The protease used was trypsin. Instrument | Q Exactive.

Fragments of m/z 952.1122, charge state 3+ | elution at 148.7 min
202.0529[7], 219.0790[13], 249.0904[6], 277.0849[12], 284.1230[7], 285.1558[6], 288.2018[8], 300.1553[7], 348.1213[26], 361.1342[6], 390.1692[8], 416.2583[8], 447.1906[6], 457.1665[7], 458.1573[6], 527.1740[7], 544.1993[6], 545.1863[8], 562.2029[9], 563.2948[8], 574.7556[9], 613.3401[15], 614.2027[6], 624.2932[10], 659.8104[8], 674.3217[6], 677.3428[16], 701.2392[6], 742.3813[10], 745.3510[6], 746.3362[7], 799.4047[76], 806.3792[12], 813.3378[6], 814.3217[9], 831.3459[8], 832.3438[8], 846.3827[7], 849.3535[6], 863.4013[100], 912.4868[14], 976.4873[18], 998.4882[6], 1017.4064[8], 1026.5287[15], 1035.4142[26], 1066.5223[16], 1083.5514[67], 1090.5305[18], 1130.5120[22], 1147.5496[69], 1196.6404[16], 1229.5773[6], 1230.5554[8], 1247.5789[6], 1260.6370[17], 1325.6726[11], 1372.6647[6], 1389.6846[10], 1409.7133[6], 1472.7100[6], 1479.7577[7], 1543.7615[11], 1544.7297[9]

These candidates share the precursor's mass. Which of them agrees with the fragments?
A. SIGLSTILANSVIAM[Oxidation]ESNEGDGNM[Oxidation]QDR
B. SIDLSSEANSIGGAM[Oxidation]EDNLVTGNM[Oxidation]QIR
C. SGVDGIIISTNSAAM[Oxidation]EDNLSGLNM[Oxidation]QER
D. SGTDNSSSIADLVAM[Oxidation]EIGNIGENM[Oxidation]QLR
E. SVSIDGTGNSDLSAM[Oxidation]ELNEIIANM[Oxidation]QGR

D, sequence SGTDNSSSIADLVAM[Oxidation]EIGNIGENM[Oxidation]QLR.

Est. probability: 99%
Fragment matches: 219.0790 = internal-AM[Oxidation], 249.0904 = internal-M[Oxidation]E-CO, 277.0849 = internal-M[Oxidation]E, 285.1558 = internal-IGN, 288.2018 = y2, 300.1553 = internal-IAD, 348.1213 = internal-AM[Oxidation]E, 361.1342 = b4, 390.1692 = internal-M[Oxidation]EI, 416.2583 = y3, 447.1906 = internal-VAM[Oxidation]E, 457.1665 = b5-H2O, 458.1573 = b5-NH3, 544.1993 = b6-H2O, 545.1863 = b6-NH3, 562.2029 = b6, 563.2948 = y4, 613.3401 = y5-CH4SO, 677.3428 = y5, 742.3813 = y6-CH4SO, 799.4047 = y7-CH4SO, 806.3792 = y6, 831.3459 = b9-H2O, 832.3438 = b9-NH3, 846.3827 = y7-NH3, 849.3535 = b9, 863.4013 = y7, 912.4868 = y8-CH4SO, 976.4873 = y8, 1017.4064 = b11-H2O, 1026.5287 = y9-CH4SO, 1035.4142 = b11, 1083.5514 = y10-CH4SO, 1090.5305 = y9, 1130.5120 = b12-H2O, 1147.5496 = y10, 1196.6404 = y11-CH4SO, 1229.5773 = b13-H2O, 1230.5554 = b13-NH3, 1247.5789 = b13, 1260.6370 = y11, 1325.6726 = y12-CH4SO, 1372.6647 = y12-NH3, 1389.6846 = y12, 1472.7100 = y13-CH4SO